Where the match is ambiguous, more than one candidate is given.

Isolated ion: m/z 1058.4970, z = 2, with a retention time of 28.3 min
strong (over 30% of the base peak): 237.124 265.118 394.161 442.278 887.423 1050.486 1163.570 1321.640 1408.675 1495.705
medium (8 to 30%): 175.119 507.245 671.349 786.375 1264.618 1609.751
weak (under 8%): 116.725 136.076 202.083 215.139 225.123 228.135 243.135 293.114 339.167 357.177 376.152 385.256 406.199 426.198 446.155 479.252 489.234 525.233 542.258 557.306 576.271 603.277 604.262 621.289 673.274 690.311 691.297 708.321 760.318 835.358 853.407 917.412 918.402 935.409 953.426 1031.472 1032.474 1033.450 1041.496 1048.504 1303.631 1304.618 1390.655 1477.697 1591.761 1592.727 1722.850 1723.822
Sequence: TYELNSSGTIYTDNDGPIR
Certainty: 0.99
Modifications: none; Molecular formula: C90H138N24O35; Calculated monoisotopic mass: 2114.9756 Da; Bonds covered: 16 of 18; Neutral mass: 2114.979 Da
Peak labels:
Imm-Y: 136.076
y1: 175.119
int(NS): 202.083
int(TI): 215.139
int(EL-H2O): 225.123
int(LN): 228.135
a2: 237.124
int(EL): 243.135
b2: 265.118
int(YE): 293.114
int(ELN-H2O): 339.167
int(ELN): 357.177
b3-H2O: 376.152
y3: 385.256
b3: 394.161
int(YEL): 406.199
y4: 442.278
int(TDND): 446.155
a4: 479.252
b4-H2O: 489.234
b4: 507.245
y5: 557.306
b5-H2O: 603.277
b5-NH3: 604.262
b5: 621.289
y6: 671.349
b6-H2O: 690.311
b6-NH3: 691.297
b6: 708.321
y7: 786.375
y16-NH3²⁺: 853.407
y8: 887.423
b9-H2O: 935.409
b9: 953.426
y9-H2O: 1032.474
b10-H2O: 1048.504
y9: 1050.486
y10: 1163.570
y11: 1264.618
y12-H2O: 1303.631
y12-NH3: 1304.618
y12: 1321.640
y13-H2O: 1390.655
y13: 1408.675
y14-H2O: 1477.697
y14: 1495.705
y15-NH3: 1592.727
y15: 1609.751

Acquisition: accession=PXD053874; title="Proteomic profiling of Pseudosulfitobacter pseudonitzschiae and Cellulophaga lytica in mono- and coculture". Organisms in this study: Cellulophaga lytica and Pseudosulfitobacter pseudonitzschiae. The sample: material: cells from agar colonies; medium: RMAR agar (1.2% agar). Digestion enzyme: trypsin. Instrument: Orbitrap Exploris 480 (fragmentation by HCD).